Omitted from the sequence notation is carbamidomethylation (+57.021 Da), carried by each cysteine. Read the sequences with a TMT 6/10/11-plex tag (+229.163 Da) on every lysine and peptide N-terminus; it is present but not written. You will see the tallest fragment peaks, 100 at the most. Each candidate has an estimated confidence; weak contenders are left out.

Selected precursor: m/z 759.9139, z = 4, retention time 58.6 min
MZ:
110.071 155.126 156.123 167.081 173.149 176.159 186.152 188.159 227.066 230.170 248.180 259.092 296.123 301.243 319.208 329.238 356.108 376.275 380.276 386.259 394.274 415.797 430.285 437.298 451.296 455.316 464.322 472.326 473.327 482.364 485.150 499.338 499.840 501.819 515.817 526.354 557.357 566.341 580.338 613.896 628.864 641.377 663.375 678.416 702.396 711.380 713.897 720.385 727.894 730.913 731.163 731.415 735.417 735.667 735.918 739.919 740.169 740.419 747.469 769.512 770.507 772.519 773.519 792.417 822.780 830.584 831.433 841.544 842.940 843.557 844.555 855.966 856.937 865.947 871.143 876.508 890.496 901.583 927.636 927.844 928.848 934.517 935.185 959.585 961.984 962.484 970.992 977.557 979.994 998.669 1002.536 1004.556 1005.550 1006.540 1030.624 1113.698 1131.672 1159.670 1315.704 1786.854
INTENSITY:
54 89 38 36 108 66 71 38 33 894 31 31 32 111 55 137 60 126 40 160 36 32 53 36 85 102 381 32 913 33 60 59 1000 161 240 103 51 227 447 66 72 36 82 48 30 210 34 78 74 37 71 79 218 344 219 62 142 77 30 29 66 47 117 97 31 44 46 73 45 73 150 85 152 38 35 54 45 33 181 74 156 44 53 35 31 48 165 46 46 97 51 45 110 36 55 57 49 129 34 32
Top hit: VTKNEEPS[Phospho]EEEIDAPKPK
Match confidence: almost certain
Calculated mass: 3035.6239 Da; Precursor mass error: +0.8 ppm; Matched intensity: 63%; Backbone bonds with an ion: 15 of 17; Organism: Homo sapiens; Precursor neutral mass: 3035.626 Da; Stretches of unproven order: S8-E10
Peak annotations: 230.17 -> cleaved tag, 259.09 -> int(EE), 301.24 -> a_1, 329.24 -> b_1, 376.28 -> y_1, 394.27 -> b_3++, 415.80 -> y_3++, 430.29 -> b_2, 451.30 -> b_4++, 455.32 -> y_2-H2O, 464.32 -> y_4++, 473.33 -> y_2, 499.84 -> y_5++, 515.82 -> b_5++, 526.35 -> int(APK), 557.36 -> y_6++, 580.34 -> b_6++, 613.90 -> y_7++, 628.86 -> b_7++, 641.38 -> int(DAPK), 663.38 -> b_8-H3PO4++, 678.42 -> y_8++, 702.40 -> int(TKNE), 727.89 -> b_9-H3PO4++, 735.42 -> precursor-H3PO4++++, 735.67 -> precursor-H3PO4++++ isotope, 735.92 -> precursor-H3PO4++++ 2nd isotope, 792.42 -> b_10-H3PO4++, 830.58 -> y_3, 856.94 -> b_11-H3PO4++, 890.50 -> y_12-H3PO4++, 901.58 -> b_4, 927.64 -> y_4, 970.99 -> b_13-H3PO4++, 998.67 -> y_5, 1030.62 -> b_5, 1113.70 -> y_6, 1131.67 -> a_6, 1159.67 -> b_6

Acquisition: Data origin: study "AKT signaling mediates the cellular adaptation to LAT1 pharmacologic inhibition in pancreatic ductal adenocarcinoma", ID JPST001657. Source organism: Homo sapiens. The protease here was trypsin. The experiment used Q Exactive as its mass spectrometer.